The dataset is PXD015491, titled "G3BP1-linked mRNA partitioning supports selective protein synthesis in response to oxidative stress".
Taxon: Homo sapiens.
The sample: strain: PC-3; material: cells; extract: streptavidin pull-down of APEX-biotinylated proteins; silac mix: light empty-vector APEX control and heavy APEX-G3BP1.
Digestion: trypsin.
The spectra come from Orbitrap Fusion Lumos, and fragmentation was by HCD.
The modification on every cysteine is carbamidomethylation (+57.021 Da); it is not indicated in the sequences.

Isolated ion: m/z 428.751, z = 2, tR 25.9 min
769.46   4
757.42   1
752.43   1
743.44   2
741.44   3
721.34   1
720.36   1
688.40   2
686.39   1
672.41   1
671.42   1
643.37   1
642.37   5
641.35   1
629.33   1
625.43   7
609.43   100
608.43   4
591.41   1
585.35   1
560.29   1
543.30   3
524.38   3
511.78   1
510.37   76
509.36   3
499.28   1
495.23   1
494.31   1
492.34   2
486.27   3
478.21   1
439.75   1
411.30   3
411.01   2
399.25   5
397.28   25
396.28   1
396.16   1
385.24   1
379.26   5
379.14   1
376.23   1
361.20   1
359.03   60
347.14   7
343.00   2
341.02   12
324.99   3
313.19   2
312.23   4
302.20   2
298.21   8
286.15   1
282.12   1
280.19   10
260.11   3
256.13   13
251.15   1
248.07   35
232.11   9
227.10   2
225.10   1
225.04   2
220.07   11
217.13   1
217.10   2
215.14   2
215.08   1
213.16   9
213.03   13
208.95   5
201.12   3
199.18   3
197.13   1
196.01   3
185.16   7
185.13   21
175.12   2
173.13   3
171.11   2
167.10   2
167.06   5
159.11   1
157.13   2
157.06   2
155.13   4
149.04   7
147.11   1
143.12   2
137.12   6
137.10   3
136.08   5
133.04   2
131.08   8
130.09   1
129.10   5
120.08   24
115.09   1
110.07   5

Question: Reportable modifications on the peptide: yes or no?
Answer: Yes, it has a heavy SILAC label on R7.

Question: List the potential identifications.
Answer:
  SCVIVIR[Label:13C(6)15N(4)], 0.85
  SCVIVLR[Label:13C(6)15N(4)], 0.15

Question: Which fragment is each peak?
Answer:
m/z 133.04: imm. C(cam)
m/z 185.13: y1
m/z 185.16: int(VI-CO)
m/z 213.16: int(VI)
m/z 220.07: a2
m/z 232.11: int(CV-CO)
m/z 248.07: b2
m/z 260.11: int(CV)
m/z 298.21: y2
m/z 312.23: int(VIV)
m/z 347.14: b3
m/z 385.24: y6^2+
m/z 397.28: y3
m/z 510.37: y4
m/z 609.43: y5
m/z 752.43: y6-NH3
m/z 769.46: y6

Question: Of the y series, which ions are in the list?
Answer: y1, y2, y3, y4, y5 and y6.

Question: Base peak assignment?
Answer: Identity of m/z 609.43: y5 - the last 5 residues (VIVIR), charge 1+.